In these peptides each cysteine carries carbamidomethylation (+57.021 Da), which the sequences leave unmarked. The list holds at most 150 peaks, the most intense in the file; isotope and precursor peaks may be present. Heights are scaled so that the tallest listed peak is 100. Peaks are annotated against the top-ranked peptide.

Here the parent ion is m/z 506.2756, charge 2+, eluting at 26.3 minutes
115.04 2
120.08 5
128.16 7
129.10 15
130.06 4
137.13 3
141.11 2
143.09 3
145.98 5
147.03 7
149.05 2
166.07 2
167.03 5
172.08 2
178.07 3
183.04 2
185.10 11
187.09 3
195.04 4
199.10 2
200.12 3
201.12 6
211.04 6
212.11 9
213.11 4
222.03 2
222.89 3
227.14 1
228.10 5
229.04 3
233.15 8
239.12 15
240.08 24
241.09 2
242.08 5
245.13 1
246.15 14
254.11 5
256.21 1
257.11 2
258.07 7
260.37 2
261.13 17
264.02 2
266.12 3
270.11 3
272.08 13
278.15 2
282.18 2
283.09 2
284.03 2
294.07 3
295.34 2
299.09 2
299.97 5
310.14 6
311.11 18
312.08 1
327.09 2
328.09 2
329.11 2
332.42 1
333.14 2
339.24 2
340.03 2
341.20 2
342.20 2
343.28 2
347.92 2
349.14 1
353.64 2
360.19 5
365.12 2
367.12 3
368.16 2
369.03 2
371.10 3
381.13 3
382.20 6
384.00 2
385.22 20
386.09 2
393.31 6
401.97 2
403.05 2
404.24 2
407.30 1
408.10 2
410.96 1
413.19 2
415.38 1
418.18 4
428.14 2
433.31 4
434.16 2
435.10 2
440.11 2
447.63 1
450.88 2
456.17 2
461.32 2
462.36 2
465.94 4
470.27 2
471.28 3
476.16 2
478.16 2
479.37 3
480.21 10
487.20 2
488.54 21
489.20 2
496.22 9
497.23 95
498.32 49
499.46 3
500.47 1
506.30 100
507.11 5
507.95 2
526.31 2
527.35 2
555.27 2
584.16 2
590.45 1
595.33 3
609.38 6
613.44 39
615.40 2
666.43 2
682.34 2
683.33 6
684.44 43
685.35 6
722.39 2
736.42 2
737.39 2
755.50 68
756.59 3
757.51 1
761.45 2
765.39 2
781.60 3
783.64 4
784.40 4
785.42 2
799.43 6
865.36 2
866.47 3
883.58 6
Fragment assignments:
- y1, 185.10
- y2, 272.08
- y3, 385.22
- y4, 498.32
- y5, 613.44
- y6, 684.44
- y7, 755.50
- y8, 883.58
- y4-H2O, 480.21
- y5-H2O, 595.33
- y7-H2O, 737.39
- b2-H2O, 239.12
- b2-NH3, 240.08
- b3-H2O, 310.14
- b3-NH3, 311.11
- b4-H2O, 381.13
- b4-NH3, 382.20
- b5-H2O, 496.22
- b6-H2O, 609.38
- b7-H2O, 722.39
- precursor-H2O^2, 497.23
- y3 M+1, 386.09
- y4 M+1, 499.46
- y6 M+1, 685.35
- y7 M+1, 756.59
Matches: {"QQAADLISR(+10.01)": "confident"}
Chemical formula: C35[13C]6H72N10[15N]4O15
Share of listed intensity explained: 48%
Bonds covered: 8 of 8
Source protein: Splicing factor 3B subunit 1 (SF3B1, O75533)
Position in protein: 949-957
Organism: Homo sapiens
Residues the ladder does not order: none

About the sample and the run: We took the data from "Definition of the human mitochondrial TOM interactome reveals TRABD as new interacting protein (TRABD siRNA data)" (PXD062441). The sample was taken from Homo sapiens. The sample: strain: HEK293 Flp-In T-REx; material: whole cell lysate; medium: SILAC DMEM high glucose with 10% dialyzed FBS; time: 72 h after siRNA transfection; silac mix: TRABD siRNA versus non-targeting siRNA. Peptides were produced with trypsin as the protease. Precursors were fragmented using HCD; instrument: Orbitrap Ascend. Fragments were measured at unit resolution, so match them within 0.5 m/z.